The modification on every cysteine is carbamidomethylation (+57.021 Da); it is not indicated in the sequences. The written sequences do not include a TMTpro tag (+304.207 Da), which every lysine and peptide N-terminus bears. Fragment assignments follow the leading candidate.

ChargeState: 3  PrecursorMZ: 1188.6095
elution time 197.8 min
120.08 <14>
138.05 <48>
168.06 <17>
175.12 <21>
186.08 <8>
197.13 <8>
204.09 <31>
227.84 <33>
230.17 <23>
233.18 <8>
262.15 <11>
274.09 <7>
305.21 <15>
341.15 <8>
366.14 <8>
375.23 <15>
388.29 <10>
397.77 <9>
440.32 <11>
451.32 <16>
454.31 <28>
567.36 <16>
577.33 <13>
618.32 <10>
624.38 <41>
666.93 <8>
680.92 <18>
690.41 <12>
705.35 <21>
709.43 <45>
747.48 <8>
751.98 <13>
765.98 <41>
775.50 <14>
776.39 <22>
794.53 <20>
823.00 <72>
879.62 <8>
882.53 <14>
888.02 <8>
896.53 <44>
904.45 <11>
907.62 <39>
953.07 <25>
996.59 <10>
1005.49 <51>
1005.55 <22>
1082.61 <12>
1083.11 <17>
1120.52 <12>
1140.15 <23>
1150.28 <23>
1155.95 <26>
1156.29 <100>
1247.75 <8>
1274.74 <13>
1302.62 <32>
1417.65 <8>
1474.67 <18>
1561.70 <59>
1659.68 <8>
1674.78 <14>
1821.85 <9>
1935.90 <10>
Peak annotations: 120.08: imm(F), 175.12: y1, 262.15: y2, 305.21: whole tag, 341.15: int(PEN), 375.23: y3, 397.77: b2^2+, 454.31: b3^2+, 567.36: b5^2+, 618.32: y5, 624.38: b6^2+, 680.92: b7^2+, 705.35: y6, 709.43: b8^2+, 765.98: b9^2+, 776.39: y7, 794.53: b2, 823.00: b10^2+, 879.62: a3, 888.02: b11-17^2+, 896.53: b11^2+, 904.45: y8, 907.62: b3, 953.07: b12^2+, 996.59: b13^2+, 1005.49: y9, 1082.61: b15^2+, 1083.11: b15^2+ 13C, 1120.52: y10, 1155.95: p-98^3+, 1156.29: p-98^3+ 13C, 1247.75: b6, 1302.62: y12-98, 1417.65: y13-98, 1474.67: y14-98, 1561.70: y15-98, 1659.68: y15, 1674.78: y16-98, 1821.85: y17-98, 1935.90: y18-98
Potential peptides:
#1 GKIPENLGLNFISGDIS(ph)DTQASNELSR 0.99
Formula: C138[13C]14H250N37[15N]4O54P | Calculated monoisotopic mass: 3562.8166 Da | Matched intensity: 71% | Cleavages seen: 21 of 26 | Protein: Histone-lysine N-methyltransferase, H3 lysine-36 specific (NSD1, Q96L73) | Residues: 527-553 | Species: Homo sapiens | Measured neutral mass: 3562.807 Da

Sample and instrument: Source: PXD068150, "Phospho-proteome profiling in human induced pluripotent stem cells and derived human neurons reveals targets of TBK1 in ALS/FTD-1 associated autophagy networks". Sample origin: Homo sapiens. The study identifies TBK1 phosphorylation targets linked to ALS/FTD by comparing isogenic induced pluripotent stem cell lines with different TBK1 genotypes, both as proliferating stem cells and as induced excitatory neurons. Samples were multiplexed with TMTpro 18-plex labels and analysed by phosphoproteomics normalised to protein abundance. Sample details: method: TMTpro 18-plex, Orbitrap HCD MS2. The peptides result from digestion with trypsin. Peptide fragmentation: HCD.